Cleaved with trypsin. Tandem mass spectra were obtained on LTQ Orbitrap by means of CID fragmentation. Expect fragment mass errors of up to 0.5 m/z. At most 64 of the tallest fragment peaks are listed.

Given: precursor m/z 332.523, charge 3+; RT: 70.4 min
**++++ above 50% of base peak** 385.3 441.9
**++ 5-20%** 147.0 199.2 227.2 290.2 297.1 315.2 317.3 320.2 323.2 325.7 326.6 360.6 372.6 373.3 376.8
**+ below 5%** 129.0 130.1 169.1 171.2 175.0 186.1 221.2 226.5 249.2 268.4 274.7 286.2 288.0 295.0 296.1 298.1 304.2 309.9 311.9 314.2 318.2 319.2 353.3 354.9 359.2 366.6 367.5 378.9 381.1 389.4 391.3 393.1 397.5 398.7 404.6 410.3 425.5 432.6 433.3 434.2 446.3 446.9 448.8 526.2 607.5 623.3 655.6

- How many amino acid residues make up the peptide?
  A total of 8 residues.

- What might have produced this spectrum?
  1. IINEHLEK (99%)

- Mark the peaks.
  147.0: y1
389.4: y3
526.2: y4
385.3: y6++
441.9: y7++
227.2: b2
304.2: b5++
323.2: b3-H2O
199.2: a2
326.6: prec-H2O+++

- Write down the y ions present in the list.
  y1, y3, y4, y6 and y7.

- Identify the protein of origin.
  Methylenetetrahydrofolate reductase (KIW84_063214, A0A9D5A4J3, Pisum sativum), residues 424 to 431.

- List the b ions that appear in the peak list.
  b2 and b5.